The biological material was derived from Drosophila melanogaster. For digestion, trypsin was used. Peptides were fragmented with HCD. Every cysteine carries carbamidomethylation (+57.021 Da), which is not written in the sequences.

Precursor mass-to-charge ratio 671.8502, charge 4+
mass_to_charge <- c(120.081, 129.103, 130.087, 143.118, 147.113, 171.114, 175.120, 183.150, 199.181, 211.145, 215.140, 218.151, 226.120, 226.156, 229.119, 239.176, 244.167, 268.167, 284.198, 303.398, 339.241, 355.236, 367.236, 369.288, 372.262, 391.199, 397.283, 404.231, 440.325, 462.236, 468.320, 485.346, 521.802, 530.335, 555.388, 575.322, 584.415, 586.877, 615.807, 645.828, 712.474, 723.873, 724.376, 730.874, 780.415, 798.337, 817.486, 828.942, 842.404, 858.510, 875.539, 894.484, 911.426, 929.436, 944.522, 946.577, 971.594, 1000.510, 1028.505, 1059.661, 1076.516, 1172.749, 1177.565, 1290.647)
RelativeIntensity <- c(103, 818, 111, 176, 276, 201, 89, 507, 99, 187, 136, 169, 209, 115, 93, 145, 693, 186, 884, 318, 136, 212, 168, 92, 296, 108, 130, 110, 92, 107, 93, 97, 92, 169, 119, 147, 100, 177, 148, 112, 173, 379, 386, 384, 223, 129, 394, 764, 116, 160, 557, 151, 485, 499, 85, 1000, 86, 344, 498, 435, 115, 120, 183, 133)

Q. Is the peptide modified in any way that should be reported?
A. No reportable modification.

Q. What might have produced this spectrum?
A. LDADREAASVPLGVLTSGQRDEWAK, probability 99%

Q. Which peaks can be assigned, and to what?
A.
129.10  y_1-18
130.09  y_1-17
147.11  y_1
218.15  y_2
229.12  b_2
268.17  internal PLG
367.24  internal VPLG
404.23  y_3
645.83  y_11^2
723.87  y_13^2
724.38  y_13^2 iso1
780.42  y_14^2
828.94  y_15^2
842.40  b_8
911.43  b_9-18
929.44  b_9
1000.51  a_10
1028.51  b_10
1076.52  y_9
1177.57  y_10
1290.65  y_11

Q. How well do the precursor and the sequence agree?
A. We calculate m/z 671.8464, so the error is +5.6 ppm.

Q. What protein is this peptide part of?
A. SD01848p (CPT2, Q8MQY1), residues 304 to 328.

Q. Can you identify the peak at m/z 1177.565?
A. The peak at m/z 1177.565 belongs to y_10, i.e. the last 10 residues (TSGQRDEWAK), charge 1+.

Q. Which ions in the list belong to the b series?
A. b2, b8, b9 and b10.